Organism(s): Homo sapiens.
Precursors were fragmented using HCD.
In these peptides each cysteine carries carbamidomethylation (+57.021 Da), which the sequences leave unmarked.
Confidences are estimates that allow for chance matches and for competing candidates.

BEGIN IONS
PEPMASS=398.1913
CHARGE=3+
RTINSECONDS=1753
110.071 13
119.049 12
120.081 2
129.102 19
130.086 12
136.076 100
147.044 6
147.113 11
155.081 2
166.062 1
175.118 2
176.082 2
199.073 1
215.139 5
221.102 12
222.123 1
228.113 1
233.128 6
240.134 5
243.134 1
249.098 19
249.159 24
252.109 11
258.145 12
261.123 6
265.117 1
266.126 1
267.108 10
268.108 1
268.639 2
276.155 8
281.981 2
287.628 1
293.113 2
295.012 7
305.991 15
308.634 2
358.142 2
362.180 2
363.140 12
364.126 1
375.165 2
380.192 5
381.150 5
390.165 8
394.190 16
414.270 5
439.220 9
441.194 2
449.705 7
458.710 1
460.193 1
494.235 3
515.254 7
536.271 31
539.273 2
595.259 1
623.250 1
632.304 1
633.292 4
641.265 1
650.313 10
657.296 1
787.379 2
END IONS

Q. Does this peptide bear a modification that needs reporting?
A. None to report.

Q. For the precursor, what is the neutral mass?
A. In daltons, 1191.552, from (m/z − 1.00728) × 3.

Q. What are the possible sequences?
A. YLEHNPYEK, 99%

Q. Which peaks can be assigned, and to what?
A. immonium H (110.071), y1-18 (129.102), y1-17 (130.086), immonium Y (136.076), y1 (147.113), int LE-28 (215.139), int PY-28 (233.128), int LE (243.134), int EH-18 (249.098), a2 (249.159), int HN (252.109), y2-18 (258.145), int PY (261.123), int YE-28 (265.117), int EH (267.108), y4^2 (268.639), y2 (276.155), int YE (293.113), int LEH-18 (362.180), int EHN-18 (363.140), int NPY (375.165), int LEH (380.192), int EHN (381.150), int PYE (390.165), y6^2 (394.190), y3 (439.220), y7-18^2 (449.705), y7^2 (458.710), int LEHN (494.235), y8^2 (515.254), y4 (536.271), y5-18 (632.304), y5-17 (633.292), y5 (650.313), b5 (657.296), y6 (787.379)

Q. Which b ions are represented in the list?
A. b5.

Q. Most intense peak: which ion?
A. For m/z 136.076, the assignment is immonium Y: the immonium ion of tyrosine.

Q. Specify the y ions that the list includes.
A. y1, y2, y3, y4, y5, y6, y7 and y8.

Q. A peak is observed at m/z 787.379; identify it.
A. m/z 787.379 = y6; the last 6 residues (HNPYEK), charge 1+.